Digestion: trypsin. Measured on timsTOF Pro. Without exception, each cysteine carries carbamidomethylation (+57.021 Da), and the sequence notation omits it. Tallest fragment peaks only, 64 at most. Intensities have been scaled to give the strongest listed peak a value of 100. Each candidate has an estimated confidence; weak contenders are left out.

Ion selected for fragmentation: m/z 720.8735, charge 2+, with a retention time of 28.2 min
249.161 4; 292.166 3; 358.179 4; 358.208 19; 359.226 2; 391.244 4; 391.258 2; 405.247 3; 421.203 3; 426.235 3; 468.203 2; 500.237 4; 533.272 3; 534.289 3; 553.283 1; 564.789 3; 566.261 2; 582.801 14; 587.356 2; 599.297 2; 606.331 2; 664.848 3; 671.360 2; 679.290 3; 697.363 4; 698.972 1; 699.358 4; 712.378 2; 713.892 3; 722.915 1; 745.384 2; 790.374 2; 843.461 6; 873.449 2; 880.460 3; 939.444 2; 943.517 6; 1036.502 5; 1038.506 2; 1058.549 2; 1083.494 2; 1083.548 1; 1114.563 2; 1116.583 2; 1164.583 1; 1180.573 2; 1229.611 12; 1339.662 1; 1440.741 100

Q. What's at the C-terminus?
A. Lysine, symbol K.

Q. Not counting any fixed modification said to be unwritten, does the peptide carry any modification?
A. Modifications to report: none.

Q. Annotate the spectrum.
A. a2 at 249.161, y3 at 358.208, b3 at 405.247, b7(2+) at 421.203, b9-H2O(2+) at 533.272, internal LKYE at 534.289, y10(2+) at 582.801, b5 at 697.363, y9 at 1036.502, b9 at 1083.548, y10 at 1164.583, b10 at 1180.573, prec at 1440.741

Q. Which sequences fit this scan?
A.
1. YLKYEGSIEPNK (99%)

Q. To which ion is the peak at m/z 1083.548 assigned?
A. For m/z 1083.548, the assignment is b9: the first 9 residues (YLKYEGSIE), charge 1+.

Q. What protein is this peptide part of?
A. TonB-linked outer membrane protein, SusC/RagA family (SAMN05444388_11091, A0A1M5SQC9), residues 1056 to 1067.